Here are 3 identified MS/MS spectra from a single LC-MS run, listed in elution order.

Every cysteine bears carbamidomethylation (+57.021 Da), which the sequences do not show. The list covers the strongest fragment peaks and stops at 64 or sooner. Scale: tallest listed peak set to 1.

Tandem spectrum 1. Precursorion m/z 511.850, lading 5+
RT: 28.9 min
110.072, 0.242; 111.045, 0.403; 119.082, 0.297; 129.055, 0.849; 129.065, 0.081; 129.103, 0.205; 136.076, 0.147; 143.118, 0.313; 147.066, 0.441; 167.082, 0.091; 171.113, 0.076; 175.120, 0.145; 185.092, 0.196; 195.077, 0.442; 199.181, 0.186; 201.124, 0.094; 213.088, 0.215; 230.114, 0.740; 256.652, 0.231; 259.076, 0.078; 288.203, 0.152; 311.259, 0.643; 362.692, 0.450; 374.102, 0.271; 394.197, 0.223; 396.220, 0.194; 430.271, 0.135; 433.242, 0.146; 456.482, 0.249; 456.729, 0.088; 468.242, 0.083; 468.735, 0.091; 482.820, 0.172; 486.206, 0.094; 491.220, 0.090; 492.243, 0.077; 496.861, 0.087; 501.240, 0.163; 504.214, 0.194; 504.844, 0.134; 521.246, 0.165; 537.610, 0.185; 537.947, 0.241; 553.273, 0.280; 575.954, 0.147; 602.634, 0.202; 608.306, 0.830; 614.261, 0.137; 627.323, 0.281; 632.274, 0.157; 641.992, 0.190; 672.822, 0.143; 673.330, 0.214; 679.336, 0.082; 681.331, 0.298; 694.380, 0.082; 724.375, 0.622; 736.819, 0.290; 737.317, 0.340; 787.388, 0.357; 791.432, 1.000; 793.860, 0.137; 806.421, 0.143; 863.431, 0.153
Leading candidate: QM[+15.9949]DLQTPDSHLRQTTPHSQYR
Confidence in the match: fairly high
Assigned peaks:
H immonium: 110.072
Y immonium: 136.076
y_1: 175.120
b_2-NH3: 259.076
b_3-NH3: 374.102
y_6²⁺: 394.197
b_4-H2O: 486.206
b_4: 504.214
y_13³⁺: 537.610
y_13³⁺ isotope: 537.947
y_4: 553.273
y_14³⁺: 575.954
y_15³⁺: 608.306
b_5-H2O: 614.261
b_5: 632.274
y_16³⁺: 641.992
y_6: 787.388
y_14²⁺: 863.431

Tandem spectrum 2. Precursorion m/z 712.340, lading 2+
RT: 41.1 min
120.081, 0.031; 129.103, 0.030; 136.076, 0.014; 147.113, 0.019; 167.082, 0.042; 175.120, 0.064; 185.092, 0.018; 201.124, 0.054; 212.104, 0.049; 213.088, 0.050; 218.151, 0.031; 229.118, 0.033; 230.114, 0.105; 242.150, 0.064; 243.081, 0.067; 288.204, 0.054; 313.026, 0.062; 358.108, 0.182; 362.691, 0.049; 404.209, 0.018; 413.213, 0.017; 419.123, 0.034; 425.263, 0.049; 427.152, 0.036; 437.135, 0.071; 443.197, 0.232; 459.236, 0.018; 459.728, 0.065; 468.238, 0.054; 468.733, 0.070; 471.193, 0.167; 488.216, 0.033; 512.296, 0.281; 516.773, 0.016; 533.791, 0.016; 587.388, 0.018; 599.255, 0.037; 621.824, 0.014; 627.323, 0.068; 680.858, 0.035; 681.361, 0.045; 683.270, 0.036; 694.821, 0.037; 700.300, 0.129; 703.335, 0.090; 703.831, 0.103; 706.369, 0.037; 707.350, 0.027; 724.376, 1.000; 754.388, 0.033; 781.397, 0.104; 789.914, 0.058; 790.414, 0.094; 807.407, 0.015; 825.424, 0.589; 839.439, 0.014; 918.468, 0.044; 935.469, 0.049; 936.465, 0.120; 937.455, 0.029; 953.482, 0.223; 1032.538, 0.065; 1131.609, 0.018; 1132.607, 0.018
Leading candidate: [-17.0265]-QMDLQTPDSHLR
Confidence in the match: high
Assigned peaks:
y_1: 175.120
int(PD-CO): 185.092
int(DL-CO): 201.124
int(QT-H2O): 212.104
int(PD): 213.088
int(DL): 229.118
int(QT): 230.114
int(LQ): 242.150
b_2: 243.081
y_2: 288.204
b_3: 358.108
y_6²⁺: 362.691
y_7-H2O²⁺: 404.209
y_7²⁺: 413.213
y_3: 425.263
a_4: 443.197
y_8-H2O²⁺: 468.238
y_8-NH3²⁺: 468.733
b_4: 471.193
int(MDLQ): 488.216
y_4: 512.296
y_9²⁺: 533.791
b_5: 599.255
y_5: 627.323
b_6-NH3: 683.270
b_6: 700.300
precursor-H2O²⁺: 703.335
precursor-NH3²⁺: 703.831
y_6-H2O: 706.369
y_6-NH3: 707.350
y_6: 724.376
y_7-H2O: 807.407
y_7: 825.424
y_8-H2O: 935.469
y_8-NH3: 936.465
y_8: 953.482

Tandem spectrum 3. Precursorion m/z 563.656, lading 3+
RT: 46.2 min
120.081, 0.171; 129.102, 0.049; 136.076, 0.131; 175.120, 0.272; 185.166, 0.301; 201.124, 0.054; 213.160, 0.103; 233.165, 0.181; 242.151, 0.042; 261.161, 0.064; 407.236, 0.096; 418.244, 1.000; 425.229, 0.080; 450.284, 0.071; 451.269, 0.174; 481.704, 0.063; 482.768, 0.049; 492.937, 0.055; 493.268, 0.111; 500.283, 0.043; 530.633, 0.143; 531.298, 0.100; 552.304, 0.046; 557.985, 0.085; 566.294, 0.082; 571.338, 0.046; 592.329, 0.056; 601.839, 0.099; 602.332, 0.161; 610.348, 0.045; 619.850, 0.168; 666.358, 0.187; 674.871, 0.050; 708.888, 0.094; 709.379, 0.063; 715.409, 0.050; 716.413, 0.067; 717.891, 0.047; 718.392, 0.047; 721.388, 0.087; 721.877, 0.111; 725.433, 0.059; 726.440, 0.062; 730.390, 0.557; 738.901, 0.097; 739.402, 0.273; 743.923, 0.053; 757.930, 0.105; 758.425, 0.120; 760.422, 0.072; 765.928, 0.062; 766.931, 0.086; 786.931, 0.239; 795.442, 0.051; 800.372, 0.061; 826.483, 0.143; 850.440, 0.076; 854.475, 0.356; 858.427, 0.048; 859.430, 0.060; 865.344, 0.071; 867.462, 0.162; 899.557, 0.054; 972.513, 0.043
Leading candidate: VLQEVRELRDLYR
Confidence in the match: high
Assigned peaks:
Y immonium: 136.076
y_1: 175.120
a_2: 185.166
b_2: 213.160
int(LQ): 242.151
y_6²⁺: 418.244
y_3: 451.269
y_7²⁺: 482.768
y_11³⁺: 492.937
y_12³⁺: 530.633
b_5-NH3: 552.304
y_4: 566.294
y_9-NH3²⁺: 601.839
y_9²⁺: 610.348
b_10²⁺: 619.850
y_10-NH3²⁺: 666.358
y_10²⁺: 674.871
b_6: 725.433
y_11-NH3²⁺: 730.390
y_11²⁺: 738.901
y_12-NH3²⁺: 786.931
y_12²⁺: 795.442
a_7: 826.483
b_7: 854.475

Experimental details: The origin of the sample is Homo sapiens. Protein cleavage by trypsin. The method of fragmentation was HCD.